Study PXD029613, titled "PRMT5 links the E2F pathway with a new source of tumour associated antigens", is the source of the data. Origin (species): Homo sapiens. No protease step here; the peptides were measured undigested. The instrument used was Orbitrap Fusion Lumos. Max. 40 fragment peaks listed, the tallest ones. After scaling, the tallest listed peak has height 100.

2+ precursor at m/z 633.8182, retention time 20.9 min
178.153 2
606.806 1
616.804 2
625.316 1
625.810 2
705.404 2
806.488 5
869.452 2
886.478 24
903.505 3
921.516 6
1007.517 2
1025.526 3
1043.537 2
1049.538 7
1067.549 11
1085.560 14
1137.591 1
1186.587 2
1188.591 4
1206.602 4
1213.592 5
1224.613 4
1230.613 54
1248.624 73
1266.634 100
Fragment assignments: y5 = 806.488 | y6 = 921.516 | y8 = 1137.591 | b8 = 1085.560 | y6-H2O = 903.505 | b8-H2O = 1067.549 | precursor-NH3^2 = 625.316 | precursor = 1266.634
Match: ETDDRRRRY (prob. 90%)
PTMs: none
Mass error: -0.5 ppm
Matched intensity: 42%
Bond coverage: 4 of 8
Protein: Leukocyte receptor cluster member 1 (LENG1, Q96BZ8)
Position in protein: 235-243
Species: Homo sapiens
Neutral mass: 1265.622 Da
Order taken from the database: T2-D3